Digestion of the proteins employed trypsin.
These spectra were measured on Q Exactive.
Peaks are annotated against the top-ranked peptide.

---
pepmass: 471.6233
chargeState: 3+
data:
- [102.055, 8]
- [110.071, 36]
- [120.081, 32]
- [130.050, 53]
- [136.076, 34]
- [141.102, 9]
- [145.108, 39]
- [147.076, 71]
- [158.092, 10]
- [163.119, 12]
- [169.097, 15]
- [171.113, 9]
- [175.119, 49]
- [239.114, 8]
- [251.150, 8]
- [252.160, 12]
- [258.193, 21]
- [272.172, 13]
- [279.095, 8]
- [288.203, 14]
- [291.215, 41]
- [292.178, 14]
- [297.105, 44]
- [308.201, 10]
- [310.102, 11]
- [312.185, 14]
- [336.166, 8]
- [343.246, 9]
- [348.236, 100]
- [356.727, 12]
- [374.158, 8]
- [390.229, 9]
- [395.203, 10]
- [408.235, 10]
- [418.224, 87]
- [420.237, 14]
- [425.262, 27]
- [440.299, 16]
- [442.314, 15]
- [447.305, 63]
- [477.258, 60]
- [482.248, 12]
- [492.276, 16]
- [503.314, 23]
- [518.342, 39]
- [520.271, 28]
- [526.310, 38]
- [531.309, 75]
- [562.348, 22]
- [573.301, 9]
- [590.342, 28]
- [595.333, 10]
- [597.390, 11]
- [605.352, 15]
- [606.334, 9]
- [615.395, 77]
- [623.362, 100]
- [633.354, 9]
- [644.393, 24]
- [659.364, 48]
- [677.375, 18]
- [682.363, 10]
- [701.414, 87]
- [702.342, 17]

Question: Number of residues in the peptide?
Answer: A total of 11 residues.

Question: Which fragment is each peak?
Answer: 291.215 [y1 +K[iTRAQ4plex]], 348.236 [y2 +G], 447.305 [y3 +V], 518.342 [y4 +A], 615.395 [y5 +P], 308.201 [y5(2+)], 356.727 [y6(2+) +P], 258.193 [b1 +[iTRAQ4plex]-I], 418.224 [b2 +C[Carbamidomethyl]], 531.309 [b3 +I], 644.393 [b4 +L], 701.414 [b5 +G], 390.229 [a2], 503.314 [a3], 145.108 [intact tag]

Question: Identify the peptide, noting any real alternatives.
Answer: [iTRAQ4plex]-IC[Carbamidomethyl]ILGPPAVGK[iTRAQ4plex]
Conf.: 99%
Could also be: none

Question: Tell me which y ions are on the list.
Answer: y1, y2, y3, y4, y5 and y6.

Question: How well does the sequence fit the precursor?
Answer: That is an error of +1.1 ppm, since the calculated m/z is 471.6228.

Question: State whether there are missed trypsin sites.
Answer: No.